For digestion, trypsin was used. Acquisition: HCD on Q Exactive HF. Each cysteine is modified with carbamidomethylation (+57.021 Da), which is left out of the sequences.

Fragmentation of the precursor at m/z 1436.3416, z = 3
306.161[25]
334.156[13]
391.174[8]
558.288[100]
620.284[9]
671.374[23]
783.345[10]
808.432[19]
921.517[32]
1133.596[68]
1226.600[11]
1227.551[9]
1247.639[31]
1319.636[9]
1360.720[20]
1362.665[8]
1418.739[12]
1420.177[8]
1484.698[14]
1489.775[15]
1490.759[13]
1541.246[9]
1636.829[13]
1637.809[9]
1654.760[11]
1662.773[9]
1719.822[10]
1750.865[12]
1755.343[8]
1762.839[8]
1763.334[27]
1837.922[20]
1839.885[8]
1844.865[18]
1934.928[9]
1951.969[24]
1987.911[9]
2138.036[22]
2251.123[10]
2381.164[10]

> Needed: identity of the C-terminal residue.
K, lysine.

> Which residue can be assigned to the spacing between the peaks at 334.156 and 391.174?
Measured gap 57.018 versus residue mass 57.021: a match to glycine (G).

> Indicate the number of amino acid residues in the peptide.
Residue count: 36.

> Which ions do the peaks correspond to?
558.288  y5
671.374  y6 +L
808.432  y7 +H
921.517  y8 +L
1133.596  y10 +PD
1247.639  y11 +N
1360.720  y12 +L
1489.775  y13 +E
1636.829  y14 +F
1750.865  y15 +N
1837.922  y16 +S
1951.969  y17 +N
2138.036  y18 +W
2251.123  y19 +L
1362.665  y23++
1662.773  y28++
1762.839  y30++ +SI
334.156  b2 +WF
391.174  b3 +G
620.284  b5 +TQ
783.345  b6 +Y
1227.551  b10
1934.928  y17-NH3
306.161  a2
1763.334  y30++ isotope

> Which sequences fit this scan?
WFGTQYSIEDIENSWAELWNSNFELNPDLHLPAENK
Certainty: very high

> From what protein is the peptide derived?
Nardilysin (NRDC, O43847), residues 626 to 661.

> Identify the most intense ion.
m/z 558.288 is y5: the last 5 residues (PAENK), charge 1+.